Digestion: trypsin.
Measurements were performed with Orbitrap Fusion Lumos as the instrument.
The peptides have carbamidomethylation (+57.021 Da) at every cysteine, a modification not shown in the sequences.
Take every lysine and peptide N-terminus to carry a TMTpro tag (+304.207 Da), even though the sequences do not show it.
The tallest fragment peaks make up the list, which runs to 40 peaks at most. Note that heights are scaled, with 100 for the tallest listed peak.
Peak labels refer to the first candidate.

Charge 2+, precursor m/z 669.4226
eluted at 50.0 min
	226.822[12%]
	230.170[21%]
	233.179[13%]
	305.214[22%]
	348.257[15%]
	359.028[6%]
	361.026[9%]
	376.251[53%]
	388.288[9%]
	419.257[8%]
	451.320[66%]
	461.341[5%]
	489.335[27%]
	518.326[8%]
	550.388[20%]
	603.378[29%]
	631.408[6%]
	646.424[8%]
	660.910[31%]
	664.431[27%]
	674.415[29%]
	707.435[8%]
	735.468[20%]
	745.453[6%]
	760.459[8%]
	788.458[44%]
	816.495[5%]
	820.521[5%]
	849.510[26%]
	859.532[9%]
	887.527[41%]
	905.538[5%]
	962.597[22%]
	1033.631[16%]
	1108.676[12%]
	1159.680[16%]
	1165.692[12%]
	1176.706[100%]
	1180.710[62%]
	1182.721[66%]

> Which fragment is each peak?
305.21 intact tag, 419.26 b1, 451.32 y1, 518.33 b2, 631.41 b3, 660.91 precursor-NH3^2, 707.44 y4, 745.45 b4, 816.50 b5, 820.52 y5, 859.53 a6, 887.53 b6

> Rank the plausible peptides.
NVINAAK - 0.99

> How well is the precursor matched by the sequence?
Calc. m/z 669.4235, error -1.3 ppm.

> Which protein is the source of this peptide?
NAD(P)-dependent oxidoreductase (AZI86_05515, A0A150WQM6), residues 87 to 93.

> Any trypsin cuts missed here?
The peptide contains none.